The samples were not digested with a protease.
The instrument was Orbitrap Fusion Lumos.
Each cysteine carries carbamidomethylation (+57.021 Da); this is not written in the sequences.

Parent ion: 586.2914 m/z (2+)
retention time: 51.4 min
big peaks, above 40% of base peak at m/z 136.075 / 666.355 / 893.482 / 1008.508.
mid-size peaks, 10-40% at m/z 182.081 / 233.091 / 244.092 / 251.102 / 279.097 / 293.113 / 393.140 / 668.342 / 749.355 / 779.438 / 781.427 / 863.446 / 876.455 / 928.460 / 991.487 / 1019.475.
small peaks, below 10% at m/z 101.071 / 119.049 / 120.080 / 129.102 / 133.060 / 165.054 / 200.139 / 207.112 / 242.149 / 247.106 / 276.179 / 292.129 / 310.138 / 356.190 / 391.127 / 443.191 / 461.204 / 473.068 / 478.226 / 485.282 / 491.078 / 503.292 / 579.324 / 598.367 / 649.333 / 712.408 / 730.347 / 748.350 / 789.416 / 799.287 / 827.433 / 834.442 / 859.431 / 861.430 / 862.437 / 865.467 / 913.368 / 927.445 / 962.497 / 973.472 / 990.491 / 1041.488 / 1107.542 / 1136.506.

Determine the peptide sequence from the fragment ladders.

The uncharged mass of the precursor at m/z 586.2914 (2+) is 1170.568 Da.

Beginning at water plus a proton (19.018), read the y ions from the C-terminus:
y1 182.081: +163.063 = Y
y2 310.138: +128.057 = Q
y4 579.324: +269.186 = a gap that fits L/I + R (order open)
y5 666.355: +87.031 = S
y6 779.438: +113.083 = L/I
y7 893.482: +114.044 = N
y8 1008.508: +115.026 = D
Step from the final y ion to the whole peptide (MH+): 163.07 = Y

Here is the b series, read from the N-terminus and starting from a proton (1.007):
b2 279.097: +278.090 = a gap that fits D + Y, or F + M, or M + M(+15.99) (order open)
b3 393.140: +114.043 = N
b(n) 749.355: +356.215 = unidentified residues
b(n) 862.437: +113.082 = L/I
b(n) 990.491: +128.054 = Q
Last b -> MH+ - H2O (whole peptide): 163.07 = Y

Given the precursor mass, the b ion at 749.355 and the y ion at 579.324 break bonds that are 156.10 apart: R

Spectrum assigned to YDNISRIQY (calc. 1170.567 Da). The masses do not tell L from I, so that choice is not read from the ladders.

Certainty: almost certain
Fragment matches: 101.071 [imm Q], 136.075 [imm Y], 182.081 [y1], 242.149 [int IQ], 251.102 [a2], 279.097 [b2], 292.129 [y2-18], 293.113 [y2-17], 310.138 [y2], 393.140 [b3], 485.282 [int SRIQ], 579.324 [y4], 649.333 [y5-17], 666.355 [y5], 749.355 [b6], 779.438 [y6], 834.442 [a7], 862.437 [b7], 876.455 [y7-17], 893.482 [y7], 962.497 [a8], 973.472 [b8-17], 990.491 [b8], 991.487 [y8-17], 1008.508 [y8]